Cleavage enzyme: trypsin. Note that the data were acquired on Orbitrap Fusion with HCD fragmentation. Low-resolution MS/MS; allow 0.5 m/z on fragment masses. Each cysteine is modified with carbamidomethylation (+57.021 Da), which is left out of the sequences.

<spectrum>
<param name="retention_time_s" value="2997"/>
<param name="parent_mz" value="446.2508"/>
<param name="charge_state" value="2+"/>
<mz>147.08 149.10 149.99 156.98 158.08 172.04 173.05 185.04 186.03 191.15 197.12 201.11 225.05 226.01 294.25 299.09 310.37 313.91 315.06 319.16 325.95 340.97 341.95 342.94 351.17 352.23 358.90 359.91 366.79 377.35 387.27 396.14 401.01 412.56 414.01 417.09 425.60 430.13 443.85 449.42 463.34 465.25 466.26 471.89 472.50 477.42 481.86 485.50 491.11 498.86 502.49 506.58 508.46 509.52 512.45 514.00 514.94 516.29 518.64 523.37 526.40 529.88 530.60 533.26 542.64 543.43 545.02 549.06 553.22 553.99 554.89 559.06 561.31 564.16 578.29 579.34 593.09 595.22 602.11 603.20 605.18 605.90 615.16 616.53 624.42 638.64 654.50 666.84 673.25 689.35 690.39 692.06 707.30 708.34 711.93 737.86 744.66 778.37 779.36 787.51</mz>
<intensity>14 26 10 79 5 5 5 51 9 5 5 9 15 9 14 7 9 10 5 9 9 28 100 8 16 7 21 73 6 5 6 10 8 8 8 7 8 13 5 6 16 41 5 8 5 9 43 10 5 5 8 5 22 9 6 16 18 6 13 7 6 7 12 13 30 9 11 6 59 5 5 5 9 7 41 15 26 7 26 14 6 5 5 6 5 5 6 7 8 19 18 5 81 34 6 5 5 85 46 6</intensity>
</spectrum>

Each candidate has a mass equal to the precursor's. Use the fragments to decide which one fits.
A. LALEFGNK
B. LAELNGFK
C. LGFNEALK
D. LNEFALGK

Pick B, LAELNGFK.

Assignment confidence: 0.99
Fragment annotation: y1 147.08; a2 156.98; b2 185.04; y2 294.25; y3 351.17; y4 465.25; y4 13C 466.26; y5-NH3 561.31; y5 578.29; y5 13C 579.34; y6-H2O 689.35; y6 707.30; y6 13C 708.34; y7 778.37; y7 13C 779.36